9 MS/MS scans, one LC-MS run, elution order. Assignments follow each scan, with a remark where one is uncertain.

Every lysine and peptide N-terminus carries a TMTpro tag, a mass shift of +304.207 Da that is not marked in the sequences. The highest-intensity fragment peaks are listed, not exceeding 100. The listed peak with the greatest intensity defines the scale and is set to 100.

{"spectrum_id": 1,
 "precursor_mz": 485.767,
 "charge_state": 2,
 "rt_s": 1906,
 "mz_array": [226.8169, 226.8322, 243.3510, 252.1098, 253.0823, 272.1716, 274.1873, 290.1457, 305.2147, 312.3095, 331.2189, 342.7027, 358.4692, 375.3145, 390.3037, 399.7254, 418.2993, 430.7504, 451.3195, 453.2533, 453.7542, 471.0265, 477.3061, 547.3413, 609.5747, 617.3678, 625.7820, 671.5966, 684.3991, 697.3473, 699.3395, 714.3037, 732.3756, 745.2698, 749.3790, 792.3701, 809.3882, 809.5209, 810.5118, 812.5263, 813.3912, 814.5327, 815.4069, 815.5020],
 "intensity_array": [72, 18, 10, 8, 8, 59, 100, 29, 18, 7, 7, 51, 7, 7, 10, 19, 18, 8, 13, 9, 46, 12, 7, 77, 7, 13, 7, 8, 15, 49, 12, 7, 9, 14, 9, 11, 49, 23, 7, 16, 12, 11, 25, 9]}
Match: no reliable match

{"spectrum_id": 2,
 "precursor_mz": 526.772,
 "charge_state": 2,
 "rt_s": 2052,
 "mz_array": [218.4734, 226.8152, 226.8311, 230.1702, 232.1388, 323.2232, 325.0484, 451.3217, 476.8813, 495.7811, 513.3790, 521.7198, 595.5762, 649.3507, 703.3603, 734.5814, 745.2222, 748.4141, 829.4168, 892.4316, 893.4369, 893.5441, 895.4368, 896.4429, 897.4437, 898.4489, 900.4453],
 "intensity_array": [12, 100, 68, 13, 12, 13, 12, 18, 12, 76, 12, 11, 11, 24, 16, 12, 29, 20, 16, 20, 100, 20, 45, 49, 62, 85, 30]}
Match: unassigned

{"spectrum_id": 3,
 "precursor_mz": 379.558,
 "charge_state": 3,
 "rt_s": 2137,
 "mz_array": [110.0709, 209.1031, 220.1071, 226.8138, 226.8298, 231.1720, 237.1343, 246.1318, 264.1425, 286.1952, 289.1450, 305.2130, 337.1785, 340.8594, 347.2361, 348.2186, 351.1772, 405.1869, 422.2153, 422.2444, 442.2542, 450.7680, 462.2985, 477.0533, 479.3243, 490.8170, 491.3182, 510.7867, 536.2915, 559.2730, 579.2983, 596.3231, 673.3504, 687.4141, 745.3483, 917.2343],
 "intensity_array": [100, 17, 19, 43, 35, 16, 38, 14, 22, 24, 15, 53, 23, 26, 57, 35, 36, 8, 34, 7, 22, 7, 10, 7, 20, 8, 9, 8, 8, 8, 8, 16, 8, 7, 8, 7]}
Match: unknown

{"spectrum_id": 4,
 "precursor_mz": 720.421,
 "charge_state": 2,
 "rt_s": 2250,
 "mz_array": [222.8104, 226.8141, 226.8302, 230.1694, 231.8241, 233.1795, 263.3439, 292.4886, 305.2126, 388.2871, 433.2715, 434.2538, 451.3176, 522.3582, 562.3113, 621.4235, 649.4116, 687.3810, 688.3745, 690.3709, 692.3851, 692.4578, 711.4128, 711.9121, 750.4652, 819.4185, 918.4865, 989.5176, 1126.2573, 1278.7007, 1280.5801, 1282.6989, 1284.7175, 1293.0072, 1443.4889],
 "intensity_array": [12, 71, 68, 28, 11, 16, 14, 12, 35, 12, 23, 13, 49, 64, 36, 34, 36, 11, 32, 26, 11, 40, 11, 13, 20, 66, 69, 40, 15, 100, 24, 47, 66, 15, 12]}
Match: QEQEGLK
Reliability: toss-up
Fragment ions: 305.2126 = tag ion, 433.2715 = b1+, 451.3176 = y1+, 562.3113 = b2+, 621.4235 = y3+, 690.3709 = b3+, 711.4128 = parent-H2O++, 711.9121 = parent-H2O++ isotope, 750.4652 = y4+, 819.4185 = b4+, 989.5176 = b6+

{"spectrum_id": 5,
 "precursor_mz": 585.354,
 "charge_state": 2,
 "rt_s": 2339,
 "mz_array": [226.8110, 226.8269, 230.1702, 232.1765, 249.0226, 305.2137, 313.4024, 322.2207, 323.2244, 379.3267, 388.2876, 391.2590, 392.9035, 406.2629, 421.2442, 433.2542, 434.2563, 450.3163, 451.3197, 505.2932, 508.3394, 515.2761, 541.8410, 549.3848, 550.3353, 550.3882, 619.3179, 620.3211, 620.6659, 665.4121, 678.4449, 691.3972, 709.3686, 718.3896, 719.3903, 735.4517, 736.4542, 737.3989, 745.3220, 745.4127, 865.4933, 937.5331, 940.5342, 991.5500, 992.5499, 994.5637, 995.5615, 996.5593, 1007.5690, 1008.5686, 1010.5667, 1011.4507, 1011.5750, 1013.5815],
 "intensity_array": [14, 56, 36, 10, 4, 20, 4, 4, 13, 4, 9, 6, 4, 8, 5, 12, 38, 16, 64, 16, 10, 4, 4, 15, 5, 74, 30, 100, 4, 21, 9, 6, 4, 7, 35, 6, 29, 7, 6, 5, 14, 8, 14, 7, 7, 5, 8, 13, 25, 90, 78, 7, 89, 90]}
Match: unassigned

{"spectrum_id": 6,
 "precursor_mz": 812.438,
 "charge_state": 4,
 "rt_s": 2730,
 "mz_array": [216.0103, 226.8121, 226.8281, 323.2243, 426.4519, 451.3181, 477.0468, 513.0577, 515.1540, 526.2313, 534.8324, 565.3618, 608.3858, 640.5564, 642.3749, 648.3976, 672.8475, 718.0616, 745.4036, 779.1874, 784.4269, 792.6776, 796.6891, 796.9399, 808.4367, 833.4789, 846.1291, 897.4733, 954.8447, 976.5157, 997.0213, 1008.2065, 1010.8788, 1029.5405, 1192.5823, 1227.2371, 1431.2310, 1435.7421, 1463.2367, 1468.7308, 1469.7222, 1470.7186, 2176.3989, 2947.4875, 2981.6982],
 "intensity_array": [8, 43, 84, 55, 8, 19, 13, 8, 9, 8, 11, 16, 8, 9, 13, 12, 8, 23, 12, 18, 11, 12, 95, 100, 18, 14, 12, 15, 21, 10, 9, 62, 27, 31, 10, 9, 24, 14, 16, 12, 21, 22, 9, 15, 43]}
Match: unknown

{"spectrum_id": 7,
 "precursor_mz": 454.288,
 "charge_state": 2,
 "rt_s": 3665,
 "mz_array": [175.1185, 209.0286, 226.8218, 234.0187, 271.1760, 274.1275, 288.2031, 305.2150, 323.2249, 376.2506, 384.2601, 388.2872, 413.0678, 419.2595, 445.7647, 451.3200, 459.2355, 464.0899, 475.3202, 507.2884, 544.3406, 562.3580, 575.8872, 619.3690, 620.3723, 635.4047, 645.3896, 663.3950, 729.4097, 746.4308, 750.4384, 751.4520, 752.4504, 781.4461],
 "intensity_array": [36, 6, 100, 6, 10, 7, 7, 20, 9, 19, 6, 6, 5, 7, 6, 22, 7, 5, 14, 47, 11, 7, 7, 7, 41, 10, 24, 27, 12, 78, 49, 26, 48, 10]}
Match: no reliable match

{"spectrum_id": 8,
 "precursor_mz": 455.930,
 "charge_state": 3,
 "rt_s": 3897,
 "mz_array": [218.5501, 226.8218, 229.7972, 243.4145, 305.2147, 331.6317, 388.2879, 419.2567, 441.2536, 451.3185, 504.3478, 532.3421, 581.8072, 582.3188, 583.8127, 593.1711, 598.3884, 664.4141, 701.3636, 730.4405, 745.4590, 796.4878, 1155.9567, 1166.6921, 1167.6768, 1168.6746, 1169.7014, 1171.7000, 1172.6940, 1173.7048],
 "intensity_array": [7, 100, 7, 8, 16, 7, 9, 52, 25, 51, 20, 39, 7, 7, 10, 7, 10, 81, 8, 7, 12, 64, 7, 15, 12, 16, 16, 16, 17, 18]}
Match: not identified

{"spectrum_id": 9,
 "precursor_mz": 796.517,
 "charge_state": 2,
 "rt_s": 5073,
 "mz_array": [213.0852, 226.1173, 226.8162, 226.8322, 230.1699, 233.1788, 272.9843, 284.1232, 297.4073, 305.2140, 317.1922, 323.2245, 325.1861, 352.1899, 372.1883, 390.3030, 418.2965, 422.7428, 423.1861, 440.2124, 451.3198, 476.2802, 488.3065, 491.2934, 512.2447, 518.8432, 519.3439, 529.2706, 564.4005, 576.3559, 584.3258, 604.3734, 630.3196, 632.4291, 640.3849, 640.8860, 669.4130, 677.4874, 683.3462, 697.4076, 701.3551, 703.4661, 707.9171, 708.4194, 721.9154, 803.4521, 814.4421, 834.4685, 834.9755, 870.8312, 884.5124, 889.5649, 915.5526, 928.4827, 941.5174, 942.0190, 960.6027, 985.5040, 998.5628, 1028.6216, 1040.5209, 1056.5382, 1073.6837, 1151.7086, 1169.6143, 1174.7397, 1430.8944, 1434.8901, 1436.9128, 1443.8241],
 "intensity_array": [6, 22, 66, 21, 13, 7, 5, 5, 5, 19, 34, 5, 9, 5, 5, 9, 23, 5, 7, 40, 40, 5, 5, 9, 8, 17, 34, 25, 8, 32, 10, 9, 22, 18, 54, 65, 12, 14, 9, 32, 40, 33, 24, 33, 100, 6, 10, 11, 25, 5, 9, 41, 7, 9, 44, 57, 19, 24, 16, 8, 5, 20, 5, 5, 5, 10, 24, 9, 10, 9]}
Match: LTPEGLILK
Reliability: likely
Fragment ions: 305.2140 = tag ion, 390.3030 = a1+, 418.2965 = b1+, 451.3198 = y1+, 519.3439 = b2+, 564.4005 = y2+, 677.4874 = y3+, 915.5526 = b6+, 1028.6216 = b7+, 1073.6837 = y7+, 1174.7397 = y8+

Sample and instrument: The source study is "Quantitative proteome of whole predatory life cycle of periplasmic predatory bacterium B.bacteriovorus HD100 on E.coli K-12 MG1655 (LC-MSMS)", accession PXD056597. Biological source: Bdellovibrio bacteriovorus HD100. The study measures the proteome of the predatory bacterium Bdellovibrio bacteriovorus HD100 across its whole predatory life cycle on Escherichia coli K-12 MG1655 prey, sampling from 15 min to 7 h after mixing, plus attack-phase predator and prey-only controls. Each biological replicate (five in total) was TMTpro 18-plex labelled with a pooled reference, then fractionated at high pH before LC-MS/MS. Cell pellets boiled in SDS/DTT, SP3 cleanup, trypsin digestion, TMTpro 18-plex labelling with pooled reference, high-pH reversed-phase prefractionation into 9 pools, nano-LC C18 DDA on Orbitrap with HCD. Protein digestion was performed with trypsin. Mass spectrometer: Orbitrap Fusion Lumos.